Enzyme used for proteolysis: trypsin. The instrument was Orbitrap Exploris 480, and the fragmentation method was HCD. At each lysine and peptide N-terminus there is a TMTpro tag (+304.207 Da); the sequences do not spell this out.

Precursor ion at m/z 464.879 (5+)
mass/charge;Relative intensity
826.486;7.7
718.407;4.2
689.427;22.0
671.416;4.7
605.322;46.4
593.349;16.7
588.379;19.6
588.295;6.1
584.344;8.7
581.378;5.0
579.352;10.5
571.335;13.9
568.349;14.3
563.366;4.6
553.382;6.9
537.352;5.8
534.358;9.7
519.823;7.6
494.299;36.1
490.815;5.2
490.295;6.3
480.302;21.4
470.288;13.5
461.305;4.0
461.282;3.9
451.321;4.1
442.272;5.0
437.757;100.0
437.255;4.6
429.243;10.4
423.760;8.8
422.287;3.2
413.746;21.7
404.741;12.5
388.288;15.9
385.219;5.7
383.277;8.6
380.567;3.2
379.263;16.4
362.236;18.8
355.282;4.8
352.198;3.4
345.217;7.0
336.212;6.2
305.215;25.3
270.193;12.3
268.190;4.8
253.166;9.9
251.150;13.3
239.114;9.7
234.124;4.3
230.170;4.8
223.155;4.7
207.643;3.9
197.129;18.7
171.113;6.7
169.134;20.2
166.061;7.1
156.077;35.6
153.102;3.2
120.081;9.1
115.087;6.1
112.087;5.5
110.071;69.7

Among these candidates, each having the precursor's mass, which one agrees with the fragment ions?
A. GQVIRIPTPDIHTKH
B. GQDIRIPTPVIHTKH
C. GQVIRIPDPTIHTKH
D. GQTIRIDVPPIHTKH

GQDIRIPTPVIHTKH, option B. The number of matched b and y ions is 10 for A, 16 for B, 9 for C and 9 for D.

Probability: 99%
Labelled peaks:
- imm H, 110.07
- imm R-NH3, 112.09
- y1, 156.08
- PV-CO internal, 169.13
- PV internal, 197.13
- IH-CO internal, 223.16
- HT internal, 239.11
- IH internal, 251.15
- IR internal, 270.19
- intact tag, 305.22
- y3-H2O++, 336.21
- y3++, 345.22
- IHT internal, 352.20
- b1, 362.24
- IRI internal, 383.28
- DIR internal, 385.22
- y4-H2O++, 404.74
- y4++, 413.75
- b5-NH3++, 429.24
- b5++, 437.76
- prec-H2O^5, 461.28
- y5++, 470.29
- b2, 490.30
- b6++, 494.30
- y6++, 519.82
- TK internal, 534.36
- y7++, 568.35
- b8-H2O++, 584.34
- b3-NH3, 588.30
- y2, 588.38
- b8++, 593.35
- b3, 605.32
- y3-H2O, 671.42
- y3, 689.43
- b4, 718.41
- y4, 826.49